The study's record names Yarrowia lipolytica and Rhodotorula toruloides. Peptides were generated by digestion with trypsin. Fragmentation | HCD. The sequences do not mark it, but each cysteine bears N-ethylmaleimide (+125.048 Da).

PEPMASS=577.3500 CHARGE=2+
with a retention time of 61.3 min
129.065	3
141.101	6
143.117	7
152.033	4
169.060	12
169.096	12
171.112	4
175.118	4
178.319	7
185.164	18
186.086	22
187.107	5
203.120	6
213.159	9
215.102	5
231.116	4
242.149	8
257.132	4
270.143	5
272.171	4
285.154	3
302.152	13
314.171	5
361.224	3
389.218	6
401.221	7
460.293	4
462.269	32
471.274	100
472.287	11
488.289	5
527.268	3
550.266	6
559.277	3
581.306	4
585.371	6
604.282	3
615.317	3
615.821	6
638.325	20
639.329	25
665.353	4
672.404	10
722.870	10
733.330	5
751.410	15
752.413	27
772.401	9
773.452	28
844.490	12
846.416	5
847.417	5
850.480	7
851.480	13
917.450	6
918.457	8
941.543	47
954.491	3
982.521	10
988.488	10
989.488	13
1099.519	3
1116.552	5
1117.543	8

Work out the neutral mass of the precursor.
1152.685 Da, where the mass equals 2 times (m/z − 1.00728).

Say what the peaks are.
| m/z | ion |
|---|---|
| 141.101 | PA-CO internal |
| 169.096 | PA internal |
| 175.118 | y1 |
| 185.164 | a2 |
| 213.159 | b2 |
| 270.143 | PAT internal |
| 272.171 | y2 |
| 462.269 | y9-H2O++ |
| 471.274 | y9++ |
| 472.287 | y4 |
| 585.371 | y5 |
| 672.404 | y6 |
| 773.452 | y7 |
| 844.490 | y8 |
| 941.543 | y9 |

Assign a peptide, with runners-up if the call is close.
VLPATSLSLPR
ID confidence: 0.99
Another precursor seems to contribute: GIMVLGSGVYR (2+), giving b2 171.112, b3 302.152, b4 401.221, y5 581.306, y6 638.325, y7 751.410, y8 850.480